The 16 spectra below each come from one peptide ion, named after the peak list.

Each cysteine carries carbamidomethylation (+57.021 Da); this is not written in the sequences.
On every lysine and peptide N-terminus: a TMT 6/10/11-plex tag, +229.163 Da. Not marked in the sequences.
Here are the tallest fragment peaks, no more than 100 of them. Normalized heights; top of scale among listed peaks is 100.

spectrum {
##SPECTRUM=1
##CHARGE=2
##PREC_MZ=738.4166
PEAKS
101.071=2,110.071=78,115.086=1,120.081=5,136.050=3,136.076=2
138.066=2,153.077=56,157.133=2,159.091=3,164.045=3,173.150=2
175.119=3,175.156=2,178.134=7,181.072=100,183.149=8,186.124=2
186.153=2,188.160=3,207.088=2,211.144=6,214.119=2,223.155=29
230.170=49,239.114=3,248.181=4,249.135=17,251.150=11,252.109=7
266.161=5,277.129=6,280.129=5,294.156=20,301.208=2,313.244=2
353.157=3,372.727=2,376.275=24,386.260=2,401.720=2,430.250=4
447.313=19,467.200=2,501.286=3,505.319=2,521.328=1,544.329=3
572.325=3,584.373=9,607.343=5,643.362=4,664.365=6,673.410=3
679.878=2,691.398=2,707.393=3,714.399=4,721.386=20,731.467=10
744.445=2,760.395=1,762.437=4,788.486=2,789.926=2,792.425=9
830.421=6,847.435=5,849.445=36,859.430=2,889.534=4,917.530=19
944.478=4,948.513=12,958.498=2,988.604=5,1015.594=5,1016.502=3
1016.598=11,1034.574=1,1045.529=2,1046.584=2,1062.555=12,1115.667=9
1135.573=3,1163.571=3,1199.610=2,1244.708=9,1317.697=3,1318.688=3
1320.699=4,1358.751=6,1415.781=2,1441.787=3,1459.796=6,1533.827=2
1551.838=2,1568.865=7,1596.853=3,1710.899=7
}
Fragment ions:
376.275,y1
505.319,y2
691.398,y3
762.437,y4
1046.584,y8
301.208,b1
430.250,b2
501.286,b3
572.325,b4
643.362,b5
714.399,b6
544.329,a4
159.091,immonium W
230.170,intact tag
Candidate: AEAAAAAWEK
Assignment confidence: 0.90
Modified residues: only the fixed ones
Explained intensity: 13%
Bonds covered: 9 of 9
Source protein: Ankyrin repeat domain-containing protein 35 (ANKRD35, Q8N283)
Residues whose order the peaks leave open: none

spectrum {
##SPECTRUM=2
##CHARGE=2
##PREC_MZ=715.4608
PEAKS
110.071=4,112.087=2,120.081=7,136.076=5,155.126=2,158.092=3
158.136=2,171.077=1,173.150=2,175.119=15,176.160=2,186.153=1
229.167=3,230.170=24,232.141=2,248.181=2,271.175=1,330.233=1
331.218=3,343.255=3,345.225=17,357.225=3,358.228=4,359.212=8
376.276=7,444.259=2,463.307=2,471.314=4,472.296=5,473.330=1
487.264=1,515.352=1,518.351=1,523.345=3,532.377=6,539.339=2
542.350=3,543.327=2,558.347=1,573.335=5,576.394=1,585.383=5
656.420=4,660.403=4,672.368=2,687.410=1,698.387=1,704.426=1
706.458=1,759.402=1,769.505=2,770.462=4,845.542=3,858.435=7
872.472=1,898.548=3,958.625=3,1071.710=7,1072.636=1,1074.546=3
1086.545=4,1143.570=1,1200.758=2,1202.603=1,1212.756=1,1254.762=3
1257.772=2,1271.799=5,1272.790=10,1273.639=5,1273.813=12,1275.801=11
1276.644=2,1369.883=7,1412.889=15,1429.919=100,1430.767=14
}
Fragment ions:
175.119,y1
532.377,y2
845.542,y5
958.625,y6
1071.710,y7
359.212,b1
472.296,b2
585.383,b3
656.420,b4
769.505,b5
898.548,b6
158.092,y1-NH3
515.352,y2-NH3
331.218,a1
706.458,p-H2O 2+
1429.919,p
112.087,immonium R-NH3
230.170,intact tag
Candidate: ELLALEKR
Assignment confidence: 0.99
Modified residues: only the fixed ones
Explained intensity: 47%
Bonds covered: 7 of 7
Source protein: Envoplakin (EVPL, Q92817)
Residues whose order the peaks leave open: none

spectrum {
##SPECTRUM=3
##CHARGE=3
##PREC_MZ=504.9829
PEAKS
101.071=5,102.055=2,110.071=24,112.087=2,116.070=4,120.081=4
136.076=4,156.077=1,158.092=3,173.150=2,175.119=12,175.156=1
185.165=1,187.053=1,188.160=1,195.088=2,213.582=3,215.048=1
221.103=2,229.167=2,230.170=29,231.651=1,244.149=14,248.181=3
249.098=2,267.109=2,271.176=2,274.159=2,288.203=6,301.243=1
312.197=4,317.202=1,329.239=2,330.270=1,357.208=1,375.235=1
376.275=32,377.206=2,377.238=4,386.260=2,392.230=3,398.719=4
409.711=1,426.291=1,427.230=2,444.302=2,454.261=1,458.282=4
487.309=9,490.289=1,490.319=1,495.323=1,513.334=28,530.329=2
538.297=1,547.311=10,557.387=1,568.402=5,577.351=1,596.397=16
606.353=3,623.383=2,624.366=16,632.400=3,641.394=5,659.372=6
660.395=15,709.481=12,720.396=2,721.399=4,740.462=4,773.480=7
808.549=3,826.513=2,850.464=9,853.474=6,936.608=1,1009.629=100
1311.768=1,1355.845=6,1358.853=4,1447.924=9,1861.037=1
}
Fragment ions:
376.275,y1
513.334,y2
641.394,y3
740.462,y4
377.206,b1
490.289,b2
547.311,b3
660.395,b4
773.480,b5
495.323,y2-H2O
623.383,y3-H2O
624.366,y3-NH3
426.291,b2-CH4SO
596.397,b4-CH4SO
709.481,b5-CH4SO
808.549,b6-CH4SO
936.608,b7-CH4SO
632.400,a4
101.071,immonium Q
110.071,immonium H
230.170,intact tag
Candidate: M(ox)LGILVQHK
Assignment confidence: 0.99
Modified residues: oxidation on M1
Explained intensity: 43%
Bonds covered: 8 of 8
Source protein: D-glutamate cyclase, mitochondrial (DGLUCY, Q7Z3D6)
Residues whose order the peaks leave open: none

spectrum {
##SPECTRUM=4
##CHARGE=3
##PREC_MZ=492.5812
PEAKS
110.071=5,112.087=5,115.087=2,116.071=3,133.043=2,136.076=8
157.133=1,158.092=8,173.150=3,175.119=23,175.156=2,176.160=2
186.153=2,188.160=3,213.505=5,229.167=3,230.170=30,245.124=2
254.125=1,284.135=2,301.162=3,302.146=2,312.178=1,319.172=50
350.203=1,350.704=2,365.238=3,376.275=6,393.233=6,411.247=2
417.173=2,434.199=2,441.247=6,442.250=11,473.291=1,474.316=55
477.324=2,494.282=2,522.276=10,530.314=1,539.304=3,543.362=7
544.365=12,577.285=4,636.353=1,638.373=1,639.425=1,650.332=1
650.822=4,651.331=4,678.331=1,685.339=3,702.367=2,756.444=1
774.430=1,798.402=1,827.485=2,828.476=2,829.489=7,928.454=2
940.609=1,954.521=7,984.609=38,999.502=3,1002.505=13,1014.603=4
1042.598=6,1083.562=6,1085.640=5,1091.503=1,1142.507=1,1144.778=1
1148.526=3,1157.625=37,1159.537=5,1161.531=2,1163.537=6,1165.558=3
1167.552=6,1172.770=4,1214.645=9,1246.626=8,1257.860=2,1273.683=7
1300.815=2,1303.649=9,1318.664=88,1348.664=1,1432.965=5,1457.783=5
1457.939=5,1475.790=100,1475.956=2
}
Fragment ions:
175.119,y1
312.178,y2
411.247,y3
539.304,y4
638.373,y5
798.402,y6
577.285,b3
678.331,b4
158.092,y1-NH3
393.233,y3-H2O
522.276,y4-NH3
110.071,immonium H
112.087,immonium R-NH3
133.043,immonium C(cam)
230.170,intact tag
Candidate: MSETCVQVHR
Assignment confidence: 0.90
Modified residues: only the fixed ones
Explained intensity: 14%
Bonds covered: 7 of 9
Source protein: Pancreatic secretory granule membrane major glycoprotein GP2 (GP2, P55259)
Residues whose order the peaks leave open: M1-E3

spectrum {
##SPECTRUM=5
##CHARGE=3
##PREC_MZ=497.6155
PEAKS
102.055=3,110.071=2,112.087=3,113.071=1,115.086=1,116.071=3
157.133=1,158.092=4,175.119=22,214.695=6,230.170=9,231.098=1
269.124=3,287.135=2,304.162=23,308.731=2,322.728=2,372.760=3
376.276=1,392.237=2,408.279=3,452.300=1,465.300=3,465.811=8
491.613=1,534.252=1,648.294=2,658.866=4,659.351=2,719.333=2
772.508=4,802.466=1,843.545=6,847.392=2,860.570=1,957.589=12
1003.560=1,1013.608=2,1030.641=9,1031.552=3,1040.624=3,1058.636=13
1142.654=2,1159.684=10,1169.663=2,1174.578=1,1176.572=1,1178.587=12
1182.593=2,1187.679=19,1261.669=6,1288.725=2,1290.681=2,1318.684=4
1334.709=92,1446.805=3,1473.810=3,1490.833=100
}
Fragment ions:
175.119,y1
304.162,y2
534.252,y4
648.294,y5
719.333,y6
847.392,y7
322.728,b2 2+
772.508,b3
843.545,b4
957.589,b5
1058.636,b6
1187.679,b7
658.866,b8 2+
158.092,y1-NH3
287.135,y2-NH3
1040.624,b6-H2O
1169.663,b7-H2O
1030.641,a6
1159.684,a7
491.613,p-H2O 3+
1490.833,p
102.055,immonium E
112.087,immonium R-NH3
230.170,intact tag
Candidate: GKQANTEER
Assignment confidence: 0.99
Modified residues: only the fixed ones
Explained intensity: 58%
Bonds covered: 7 of 8
Source protein: Gelsolin (GSN, P06396)
Residues whose order the peaks leave open: G1-K2

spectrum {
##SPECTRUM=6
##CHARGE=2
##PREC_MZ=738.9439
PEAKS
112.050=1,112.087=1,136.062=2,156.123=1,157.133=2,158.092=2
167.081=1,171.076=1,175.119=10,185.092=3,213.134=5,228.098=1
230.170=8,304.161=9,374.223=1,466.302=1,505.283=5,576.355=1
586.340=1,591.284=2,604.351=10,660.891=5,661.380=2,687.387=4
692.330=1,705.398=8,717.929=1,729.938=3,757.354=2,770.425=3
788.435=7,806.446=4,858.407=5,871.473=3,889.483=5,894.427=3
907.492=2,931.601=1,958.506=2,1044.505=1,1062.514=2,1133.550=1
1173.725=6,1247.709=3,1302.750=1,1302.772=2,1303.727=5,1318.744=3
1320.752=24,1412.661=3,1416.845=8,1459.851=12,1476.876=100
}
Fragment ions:
175.119,y1
304.161,y2
374.223,b2
931.601,b5
466.302,b5 2+
1173.725,b7
1302.772,b8
158.092,y1-NH3
729.938,p-H2O 2+
1476.876,p
112.087,immonium R-NH3
230.170,intact tag
Candidate: GSSLKIEER
Assignment confidence: 0.90
Modified residues: only the fixed ones
Explained intensity: 48%
Bonds covered: 4 of 8
Source protein: Caldesmon (CALD1, Q05682)
Residues whose order the peaks leave open: G1-S2, S3-K5, I6-E7

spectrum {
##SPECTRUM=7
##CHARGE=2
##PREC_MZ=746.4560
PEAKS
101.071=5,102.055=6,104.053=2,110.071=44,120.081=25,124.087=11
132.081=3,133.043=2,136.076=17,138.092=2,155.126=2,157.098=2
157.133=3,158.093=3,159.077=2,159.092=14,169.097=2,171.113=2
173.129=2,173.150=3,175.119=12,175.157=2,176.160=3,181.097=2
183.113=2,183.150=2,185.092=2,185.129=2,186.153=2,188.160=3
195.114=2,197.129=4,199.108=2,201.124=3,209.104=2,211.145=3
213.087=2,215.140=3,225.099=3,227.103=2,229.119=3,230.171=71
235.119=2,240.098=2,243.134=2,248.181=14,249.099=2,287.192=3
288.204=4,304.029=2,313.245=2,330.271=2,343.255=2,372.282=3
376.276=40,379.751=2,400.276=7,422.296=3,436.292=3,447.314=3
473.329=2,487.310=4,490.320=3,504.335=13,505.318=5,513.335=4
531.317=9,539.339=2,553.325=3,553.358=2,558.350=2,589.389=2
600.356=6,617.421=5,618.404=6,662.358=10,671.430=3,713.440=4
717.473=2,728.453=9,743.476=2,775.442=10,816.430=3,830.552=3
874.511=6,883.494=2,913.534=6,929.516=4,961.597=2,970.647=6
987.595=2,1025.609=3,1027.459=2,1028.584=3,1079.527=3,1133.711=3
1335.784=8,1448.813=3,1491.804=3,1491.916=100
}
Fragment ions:
376.276,y1
505.318,y2
618.404,y3
717.473,y4
830.552,y5
961.597,y6
287.192,b1
400.276,b2
531.317,b3
662.358,b4
775.442,b5
874.511,b6
987.595,b7
487.310,y2-H2O
372.282,a2
1491.916,p
102.055,immonium E
104.053,immonium M
230.171,intact tag
Candidate: GLMMLVLEK
Assignment confidence: 0.99
Modified residues: only the fixed ones
Explained intensity: 45%
Bonds covered: 8 of 8
Source protein: RAD50-interacting protein 1 (RINT1, Q6NUQ1)
Residues whose order the peaks leave open: none

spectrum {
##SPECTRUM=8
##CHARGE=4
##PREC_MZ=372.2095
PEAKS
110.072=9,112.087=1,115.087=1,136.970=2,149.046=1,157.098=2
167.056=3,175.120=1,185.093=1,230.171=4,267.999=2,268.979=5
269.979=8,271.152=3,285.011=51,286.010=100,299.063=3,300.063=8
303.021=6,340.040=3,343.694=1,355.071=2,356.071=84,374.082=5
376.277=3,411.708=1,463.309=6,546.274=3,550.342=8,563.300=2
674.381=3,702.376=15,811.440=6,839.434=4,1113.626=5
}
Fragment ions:
376.277,y1
463.309,y2
550.342,y3
546.274,b4
702.376,b5
839.434,b6
411.708,b6-NH3 2+
674.381,a5
811.440,a6
110.072,immonium H
112.087,immonium R-NH3
230.171,intact tag
Candidate: GSGDRHPSSK
Assignment confidence: 0.90
Modified residues: only the fixed ones
Explained intensity: 17%
Bonds covered: 6 of 9
Source protein: Protein SPT2 homolog (SPTY2D1, Q68D10)
Residues whose order the peaks leave open: G1-D4

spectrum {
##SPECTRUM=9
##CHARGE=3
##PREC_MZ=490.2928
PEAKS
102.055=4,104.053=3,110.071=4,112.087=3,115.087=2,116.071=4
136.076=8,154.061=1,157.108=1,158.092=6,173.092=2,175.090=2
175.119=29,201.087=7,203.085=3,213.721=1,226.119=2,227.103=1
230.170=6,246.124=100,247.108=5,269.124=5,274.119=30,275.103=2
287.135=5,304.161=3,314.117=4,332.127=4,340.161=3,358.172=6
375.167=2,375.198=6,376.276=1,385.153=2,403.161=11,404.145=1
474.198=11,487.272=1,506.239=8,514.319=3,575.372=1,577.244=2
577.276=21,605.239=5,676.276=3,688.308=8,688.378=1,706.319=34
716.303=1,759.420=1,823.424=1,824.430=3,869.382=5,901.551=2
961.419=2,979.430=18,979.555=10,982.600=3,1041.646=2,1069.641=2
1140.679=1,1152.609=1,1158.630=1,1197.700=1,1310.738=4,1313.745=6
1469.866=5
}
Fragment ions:
175.119,y1
982.600,y8
487.272,b3
901.551,b5
1069.641,b7
1140.679,b8
1197.700,b9
157.108,y1-H2O
158.092,y1-NH3
1041.646,a7
112.087,immonium R-NH3
230.170,intact tag
Candidate: AADKGPAAGPR
Assignment confidence: 0.90
Modified residues: only the fixed ones
Explained intensity: 13%
Bonds covered: 6 of 10
Source protein: ATP-dependent RNA helicase DDX54 (DDX54, Q8TDD1)
Residues whose order the peaks leave open: A1-D3, K4-G5, P6-A7

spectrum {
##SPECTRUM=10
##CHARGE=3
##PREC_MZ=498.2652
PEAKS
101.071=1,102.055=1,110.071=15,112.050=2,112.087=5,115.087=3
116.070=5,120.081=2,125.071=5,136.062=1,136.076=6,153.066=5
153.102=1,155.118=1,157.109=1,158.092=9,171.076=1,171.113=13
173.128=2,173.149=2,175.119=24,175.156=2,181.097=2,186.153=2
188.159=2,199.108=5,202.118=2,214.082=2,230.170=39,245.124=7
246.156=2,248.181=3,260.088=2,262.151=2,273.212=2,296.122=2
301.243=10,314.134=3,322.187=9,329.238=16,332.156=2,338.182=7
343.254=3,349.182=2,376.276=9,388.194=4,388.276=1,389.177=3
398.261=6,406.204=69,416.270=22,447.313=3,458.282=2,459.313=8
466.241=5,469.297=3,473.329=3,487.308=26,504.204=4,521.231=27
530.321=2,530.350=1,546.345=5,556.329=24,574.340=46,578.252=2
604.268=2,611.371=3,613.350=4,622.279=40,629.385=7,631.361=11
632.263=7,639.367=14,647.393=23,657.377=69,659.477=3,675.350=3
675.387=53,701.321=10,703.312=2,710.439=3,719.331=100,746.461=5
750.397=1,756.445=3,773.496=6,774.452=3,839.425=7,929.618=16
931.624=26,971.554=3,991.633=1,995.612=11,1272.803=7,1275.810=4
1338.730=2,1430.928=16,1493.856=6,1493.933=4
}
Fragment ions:
175.119,y1
262.151,y2
349.182,y3
406.204,y4
521.231,y5
622.279,y6
719.331,y7
329.238,b1
416.270,b2
487.308,b3
574.340,b4
675.387,b5
774.452,b6
157.109,y1-H2O
158.092,y1-NH3
245.124,y2-NH3
332.156,y3-NH3
388.194,y4-H2O
389.177,y4-NH3
504.204,y5-NH3
604.268,y6-H2O
701.321,y7-H2O
398.261,b2-H2O
469.297,b3-H2O
556.329,b4-H2O
657.377,b5-H2O
756.445,b6-H2O
301.243,a1
388.276,a2
459.313,a3
546.345,a4
647.393,a5
746.461,a6
171.113,internal-PT-CO
181.097,internal-PT-H2O
199.108,internal-PT
260.088,internal-DGS
296.122,internal-PTD-H2O
314.134,internal-PTD
112.087,immonium R-NH3
230.170,intact tag
Candidate: VSASTVPTDGSSR
Assignment confidence: 0.99
Modified residues: only the fixed ones
Explained intensity: 71%
Bonds covered: 12 of 12
Source protein: Mitochondrial antiviral-signaling protein (MAVS, Q7Z434)
Residues whose order the peaks leave open: none

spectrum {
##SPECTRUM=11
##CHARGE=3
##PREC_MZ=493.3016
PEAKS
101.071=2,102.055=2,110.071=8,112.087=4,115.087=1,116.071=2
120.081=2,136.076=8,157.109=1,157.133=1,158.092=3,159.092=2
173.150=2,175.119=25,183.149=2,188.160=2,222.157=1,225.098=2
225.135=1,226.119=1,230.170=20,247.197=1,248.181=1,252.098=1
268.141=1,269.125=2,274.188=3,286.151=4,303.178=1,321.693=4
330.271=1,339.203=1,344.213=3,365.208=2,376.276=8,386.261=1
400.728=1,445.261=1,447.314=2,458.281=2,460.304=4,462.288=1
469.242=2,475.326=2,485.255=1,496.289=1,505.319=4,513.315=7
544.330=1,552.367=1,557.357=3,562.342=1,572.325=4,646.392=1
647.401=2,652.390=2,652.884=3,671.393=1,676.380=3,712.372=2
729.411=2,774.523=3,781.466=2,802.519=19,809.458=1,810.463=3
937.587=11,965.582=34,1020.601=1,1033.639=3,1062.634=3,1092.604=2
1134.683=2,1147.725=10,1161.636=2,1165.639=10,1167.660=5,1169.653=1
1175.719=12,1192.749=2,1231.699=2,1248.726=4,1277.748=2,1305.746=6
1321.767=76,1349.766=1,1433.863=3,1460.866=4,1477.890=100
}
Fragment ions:
175.119,y1
303.178,y2
513.315,y4
676.380,y5
1033.639,y6
1134.683,y7
344.213,b1
445.261,b2
802.519,b3
965.582,b4
1062.634,b5
1175.719,b6
652.390,b7 2+
157.109,y1-H2O
158.092,y1-NH3
286.151,y2-NH3
496.289,y4-NH3
774.523,a3
937.587,a4
1147.725,a6
1477.890,p
339.203,internal-PIQ
101.071,immonium Q
112.087,immonium R-NH3
136.076,immonium Y
230.170,intact tag
Candidate: NTKYPIQR
Assignment confidence: 0.99
Modified residues: only the fixed ones
Explained intensity: 56%
Bonds covered: 7 of 7
Source protein: Cytoplasmic dynein 1 heavy chain 1 (DYNC1H1, Q14204)
Residues whose order the peaks leave open: none

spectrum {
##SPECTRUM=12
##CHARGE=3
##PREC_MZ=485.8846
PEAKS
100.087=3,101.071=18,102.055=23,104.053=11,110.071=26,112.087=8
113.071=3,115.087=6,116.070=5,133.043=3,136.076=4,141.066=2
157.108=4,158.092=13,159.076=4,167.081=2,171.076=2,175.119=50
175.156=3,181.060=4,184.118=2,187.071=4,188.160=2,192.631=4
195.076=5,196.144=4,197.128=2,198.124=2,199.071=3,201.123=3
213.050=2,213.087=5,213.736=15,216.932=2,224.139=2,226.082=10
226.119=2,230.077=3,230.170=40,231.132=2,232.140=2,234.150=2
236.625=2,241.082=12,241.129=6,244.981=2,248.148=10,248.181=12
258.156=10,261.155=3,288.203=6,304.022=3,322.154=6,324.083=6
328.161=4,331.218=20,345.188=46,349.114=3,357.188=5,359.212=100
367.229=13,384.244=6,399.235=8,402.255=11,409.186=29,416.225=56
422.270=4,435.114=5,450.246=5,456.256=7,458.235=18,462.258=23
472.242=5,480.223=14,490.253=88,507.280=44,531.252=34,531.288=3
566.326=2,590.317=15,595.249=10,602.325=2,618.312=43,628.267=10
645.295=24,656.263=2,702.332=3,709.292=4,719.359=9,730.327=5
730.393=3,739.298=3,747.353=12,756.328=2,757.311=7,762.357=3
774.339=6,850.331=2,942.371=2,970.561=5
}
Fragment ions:
175.119,y1
322.154,y2
409.186,y3
480.223,y4
595.249,y5
709.292,y6
359.212,b1
490.253,b2
618.312,b3
747.353,b4
157.108,y1-H2O
158.092,y1-NH3
258.156,y2-CH4SO
345.188,y3-CH4SO
416.225,y4-CH4SO
531.252,y5-CH4SO
645.295,y6-CH4SO
774.339,y7-CH4SO
472.242,b2-H2O
730.327,b4-NH3
331.218,a1
462.258,a2
590.317,a3
719.359,a4
141.066,internal-AS-H2O
159.076,internal-AS
187.071,internal-DA
230.077,internal-ND
101.071,immonium Q
102.055,immonium E
104.053,immonium M
112.087,immonium R-NH3
230.170,intact tag
Candidate: EMQENDASM(ox)R
Assignment confidence: 0.99
Modified residues: oxidation on M9
Explained intensity: 66%
Bonds covered: 9 of 9
Source protein: Cytochrome b-c1 complex subunit 1, mitochondrial (UQCRC1, P31930)
Residues whose order the peaks leave open: none

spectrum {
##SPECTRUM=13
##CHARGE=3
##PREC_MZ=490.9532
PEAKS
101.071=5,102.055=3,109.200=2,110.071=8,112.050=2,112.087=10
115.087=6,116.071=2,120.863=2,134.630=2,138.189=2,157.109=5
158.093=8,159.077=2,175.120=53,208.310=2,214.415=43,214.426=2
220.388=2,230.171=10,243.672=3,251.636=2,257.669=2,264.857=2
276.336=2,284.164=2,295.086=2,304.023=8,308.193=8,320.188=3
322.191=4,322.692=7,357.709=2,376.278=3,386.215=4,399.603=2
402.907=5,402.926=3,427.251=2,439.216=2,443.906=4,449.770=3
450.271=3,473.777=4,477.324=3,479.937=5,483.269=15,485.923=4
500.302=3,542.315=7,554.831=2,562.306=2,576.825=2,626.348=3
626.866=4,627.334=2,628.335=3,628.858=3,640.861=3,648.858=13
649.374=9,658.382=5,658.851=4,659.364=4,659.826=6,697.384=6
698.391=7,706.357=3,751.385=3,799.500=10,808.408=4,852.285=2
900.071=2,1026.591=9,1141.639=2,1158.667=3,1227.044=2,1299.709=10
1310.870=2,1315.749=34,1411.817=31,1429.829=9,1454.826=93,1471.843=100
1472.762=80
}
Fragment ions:
175.120,y1
257.669,b2 2+
322.191,b3 2+
357.709,b4 2+
449.770,b6 2+
1026.591,b7
157.109,y1-H2O
158.093,y1-NH3
427.251,y3-H2O
627.334,y5-NH3
626.348,b3-NH3
697.384,b4-NH3
562.306,b8-NH3 2+
101.071,immonium Q
102.055,immonium E
112.087,immonium R-NH3
230.171,intact tag
450.271,b6 2+ isotope
Candidate: RQEAIAQNRR
Assignment confidence: 0.90
Modified residues: only the fixed ones
Explained intensity: 17%
Bonds covered: 6 of 9
Source protein: Pre-mRNA-processing-splicing factor 8 (PRPF8, Q6P2Q9)
Residues whose order the peaks leave open: R1-Q2, I5-A6, N8-R9

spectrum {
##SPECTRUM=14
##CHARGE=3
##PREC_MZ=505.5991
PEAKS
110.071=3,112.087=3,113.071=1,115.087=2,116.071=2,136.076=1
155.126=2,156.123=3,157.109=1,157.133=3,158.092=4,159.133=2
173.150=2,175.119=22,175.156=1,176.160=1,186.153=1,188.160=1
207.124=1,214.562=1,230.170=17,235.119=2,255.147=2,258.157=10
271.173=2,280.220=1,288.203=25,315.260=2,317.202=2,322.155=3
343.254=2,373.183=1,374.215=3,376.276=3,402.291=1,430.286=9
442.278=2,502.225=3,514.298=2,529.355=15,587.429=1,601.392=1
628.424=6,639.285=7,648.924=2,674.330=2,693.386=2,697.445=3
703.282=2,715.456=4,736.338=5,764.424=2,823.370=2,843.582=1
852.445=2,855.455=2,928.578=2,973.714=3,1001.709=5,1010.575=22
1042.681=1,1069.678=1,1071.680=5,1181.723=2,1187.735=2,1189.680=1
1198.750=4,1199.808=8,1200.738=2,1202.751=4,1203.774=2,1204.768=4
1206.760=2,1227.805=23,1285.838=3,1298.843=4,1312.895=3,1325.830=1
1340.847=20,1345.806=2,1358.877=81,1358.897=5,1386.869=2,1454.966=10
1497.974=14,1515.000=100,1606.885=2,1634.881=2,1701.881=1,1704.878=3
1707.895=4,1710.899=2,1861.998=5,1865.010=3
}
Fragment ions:
175.119,y1
322.155,y2
703.282,y5
317.202,b1
430.286,b2
529.355,b3
628.424,b4
715.456,b5
157.109,y1-H2O
158.092,y1-NH3
258.157,y2-CH4SO
373.183,y3-CH4SO
502.225,y4-CH4SO
639.285,y5-CH4SO
736.338,y6-CH4SO
823.370,y7-CH4SO
697.445,b5-H2O
402.291,a2
110.071,immonium H
112.087,immonium R-NH3
230.170,intact tag
Candidate: SLVVSPHEDM(ox)R
Assignment confidence: 0.90
Modified residues: oxidation on M10
Explained intensity: 22%
Bonds covered: 8 of 10
Source protein: Serine/threonine-protein kinase mTOR (MTOR, P42345)
Residues whose order the peaks leave open: H7-D9

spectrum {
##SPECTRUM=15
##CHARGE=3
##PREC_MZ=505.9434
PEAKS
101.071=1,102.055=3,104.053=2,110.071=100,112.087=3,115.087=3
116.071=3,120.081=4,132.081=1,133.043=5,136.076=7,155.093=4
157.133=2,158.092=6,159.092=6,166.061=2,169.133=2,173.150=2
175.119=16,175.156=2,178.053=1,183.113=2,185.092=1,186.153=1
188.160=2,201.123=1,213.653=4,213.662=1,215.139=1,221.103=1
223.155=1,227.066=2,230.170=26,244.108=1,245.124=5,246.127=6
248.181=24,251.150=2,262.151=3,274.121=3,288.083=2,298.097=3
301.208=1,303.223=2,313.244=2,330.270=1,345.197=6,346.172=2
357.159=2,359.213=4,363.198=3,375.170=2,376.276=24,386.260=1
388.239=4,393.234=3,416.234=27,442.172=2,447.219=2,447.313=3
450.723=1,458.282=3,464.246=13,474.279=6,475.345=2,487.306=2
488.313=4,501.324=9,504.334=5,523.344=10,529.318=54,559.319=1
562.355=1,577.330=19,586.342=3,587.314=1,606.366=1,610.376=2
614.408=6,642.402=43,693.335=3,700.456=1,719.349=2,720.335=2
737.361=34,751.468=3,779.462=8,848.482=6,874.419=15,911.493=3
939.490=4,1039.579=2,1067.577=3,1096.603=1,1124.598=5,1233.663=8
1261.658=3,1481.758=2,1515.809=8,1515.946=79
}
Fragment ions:
175.119,y1
262.151,y2
363.198,y3
464.246,y4
577.330,y5
737.361,y6
874.419,y7
345.197,b1
416.234,b2
529.318,b3
642.402,b4
779.462,b5
939.490,b6
158.092,y1-NH3
245.124,y2-NH3
346.172,y3-NH3
447.219,y4-NH3
559.319,y5-H2O
719.349,y6-H2O
720.335,y6-NH3
388.239,a2
501.324,a3
614.408,a4
751.468,a5
911.493,a6
1515.809,p
215.139,internal-LT
223.155,internal-LH-CO
246.127,internal-CL-CO
251.150,internal-LH
274.121,internal-CL
298.097,internal-HC
357.159,internal-CLT-H2O
375.170,internal-CLT
110.071,immonium H
112.087,immonium R-NH3
133.043,immonium C(cam)
230.170,intact tag
Candidate: DALLHCLTTSR
Assignment confidence: 0.99
Modified residues: only the fixed ones
Explained intensity: 61%
Bonds covered: 10 of 10
Source protein: Long-chain fatty acid transport protein 4 (SLC27A4, Q6P1M0)
Residues whose order the peaks leave open: none

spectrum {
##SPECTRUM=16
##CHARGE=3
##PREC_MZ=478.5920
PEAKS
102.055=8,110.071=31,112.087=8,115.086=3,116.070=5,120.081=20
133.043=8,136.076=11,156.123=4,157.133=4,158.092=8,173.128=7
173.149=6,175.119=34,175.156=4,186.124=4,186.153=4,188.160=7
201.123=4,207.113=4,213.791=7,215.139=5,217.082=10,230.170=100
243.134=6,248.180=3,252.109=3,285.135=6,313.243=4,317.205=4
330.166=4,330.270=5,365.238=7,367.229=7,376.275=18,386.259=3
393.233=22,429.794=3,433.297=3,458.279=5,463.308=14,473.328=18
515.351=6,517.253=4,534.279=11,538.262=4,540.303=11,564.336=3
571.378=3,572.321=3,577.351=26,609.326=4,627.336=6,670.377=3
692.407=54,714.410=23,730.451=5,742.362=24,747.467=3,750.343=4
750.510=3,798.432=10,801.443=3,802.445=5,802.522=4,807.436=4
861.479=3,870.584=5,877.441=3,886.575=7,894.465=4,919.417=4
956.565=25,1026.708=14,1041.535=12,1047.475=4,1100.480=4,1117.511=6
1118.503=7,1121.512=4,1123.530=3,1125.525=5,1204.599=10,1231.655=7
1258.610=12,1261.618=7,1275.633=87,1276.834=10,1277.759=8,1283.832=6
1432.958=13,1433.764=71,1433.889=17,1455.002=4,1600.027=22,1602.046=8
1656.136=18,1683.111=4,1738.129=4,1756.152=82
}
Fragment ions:
175.119,y1
692.407,y3
807.436,y4
894.465,y5
1041.535,y6
393.233,b1
540.303,b2
627.336,b3
742.362,b4
158.092,y1-NH3
515.351,y2-NH3
877.441,y5-NH3
609.326,b3-H2O
365.238,a1
1433.764,p
112.087,immonium R-NH3
120.081,immonium F
133.043,immonium C(cam)
136.076,immonium Y
230.170,intact tag
Candidate: YFSDCKR
Assignment confidence: 0.98
Modified residues: only the fixed ones
Explained intensity: 36%
Bonds covered: 5 of 6
Source protein: Retinol dehydrogenase 12 (RDH12, Q96NR8)
Residues whose order the peaks leave open: C5-K6

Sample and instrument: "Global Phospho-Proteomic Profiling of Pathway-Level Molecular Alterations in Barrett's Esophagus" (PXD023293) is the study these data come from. The sample comes from Homo sapiens. The peptides result from digestion with trypsin. Data acquired on Q Exactive HF-X. These are deconvoluted peaks, so an ion of higher charge, the precursor included, can appear at its 1+ m/z.